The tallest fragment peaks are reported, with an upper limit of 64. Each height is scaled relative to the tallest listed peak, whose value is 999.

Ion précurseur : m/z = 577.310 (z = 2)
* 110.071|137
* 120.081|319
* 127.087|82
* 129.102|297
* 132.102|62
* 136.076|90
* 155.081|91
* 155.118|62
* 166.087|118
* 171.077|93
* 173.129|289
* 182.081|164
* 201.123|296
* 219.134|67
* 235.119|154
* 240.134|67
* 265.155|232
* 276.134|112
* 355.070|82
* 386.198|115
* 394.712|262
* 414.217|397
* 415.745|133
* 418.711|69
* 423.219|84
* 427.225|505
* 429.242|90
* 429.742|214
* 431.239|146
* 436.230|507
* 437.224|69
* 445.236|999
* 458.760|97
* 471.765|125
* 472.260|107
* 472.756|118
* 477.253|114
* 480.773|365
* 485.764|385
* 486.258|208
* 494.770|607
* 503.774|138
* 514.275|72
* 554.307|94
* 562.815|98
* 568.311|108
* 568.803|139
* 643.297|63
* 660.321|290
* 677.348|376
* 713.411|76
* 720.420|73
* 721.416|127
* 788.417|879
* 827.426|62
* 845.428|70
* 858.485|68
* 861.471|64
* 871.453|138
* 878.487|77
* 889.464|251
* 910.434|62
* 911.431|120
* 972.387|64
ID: FQRNNKTVF [0.99]
Calculated monoisotopic mass: 1152.6040 Da
From protein: Acid ceramidase (ASAH1, Q13510)
Residues: 191-199
Neutral mass: 1152.605 Da
Residues whose order the peaks leave open: R3-N5
Labelled peaks: 166.087 = y1 | 265.155 = y2 | 878.487 = y7 | 503.774 = y8^2 | 276.134 = b2 | 660.321 = b5 | 788.417 = b6 | 394.712 = b6^2 | 889.464 = b7 | 445.236 = b7^2 | 494.770 = b8^2 | 643.297 = b5-NH3 | 386.198 = b6-NH3^2 | 871.453 = b7-H2O | 436.230 = b7-H2O^2 | 485.764 = b8-H2O^2 | 486.258 = b8-NH3^2 | 861.471 = a7 | 173.129 = internal TV-CO | 201.123 = internal TV | 120.081 = imm. F

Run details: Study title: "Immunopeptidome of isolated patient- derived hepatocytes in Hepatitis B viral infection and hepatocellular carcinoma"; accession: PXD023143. This one is from Homo sapiens. Conditions of this sample: extract: HLA-I bound peptides (immunoprecipitation). The workflow contained no protease digestion step. Measured on Orbitrap Fusion Lumos (HCD).